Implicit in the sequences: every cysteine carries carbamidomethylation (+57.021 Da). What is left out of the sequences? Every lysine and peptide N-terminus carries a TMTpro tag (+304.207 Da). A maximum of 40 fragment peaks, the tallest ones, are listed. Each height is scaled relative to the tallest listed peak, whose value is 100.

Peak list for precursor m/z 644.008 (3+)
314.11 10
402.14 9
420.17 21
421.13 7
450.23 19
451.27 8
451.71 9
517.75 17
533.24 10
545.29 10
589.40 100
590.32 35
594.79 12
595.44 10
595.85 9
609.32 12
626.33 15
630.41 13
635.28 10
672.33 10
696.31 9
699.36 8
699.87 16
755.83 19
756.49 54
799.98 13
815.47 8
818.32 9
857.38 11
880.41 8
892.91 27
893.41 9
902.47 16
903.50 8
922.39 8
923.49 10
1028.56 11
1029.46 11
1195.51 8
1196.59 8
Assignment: GAGVPESPLGDLISDAQ, probability 0.90
Formula: C77[13C]7H137N19[15N]2O30
Calculated mass: 1929.0016 Da
Intensity explained: 51%
Backbone bonds with an ion: 8 of 16
Protein: 5'-nucleotidase (KY5_3801c, A0A291QAT5)
Residues: 417-433
Precursor neutral mass: 1929.002 Da
Peptide ends: one end was not made by the enzyme
Residues whose order the peaks leave open: G1-V4, P5-E6, P8-L9, G10-L12, S14-D15
What each peak is: 402.14: y4-H2O; 420.17: y4; 421.13: y4 M+1; 451.71: b7++; 533.24: y5; 589.40: b4; 590.32: b4 M+1; 699.87: b12++; 755.83: b13++; 815.47: b6; 818.32: y8; 857.38: b15++; 892.91: b16++; 902.47: b7; 903.50: b7 M+1; 1028.56: y10

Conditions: The sample was prepared from Streptomyces formicae. The sample: material: whole-cell biomass; medium: SFM agar; time: 5 days growth. Peptides were produced with trypsin as the protease. MS2 spectra: CID, acquired on Orbitrap Eclipse. Fragment tolerance: 0.5 m/z.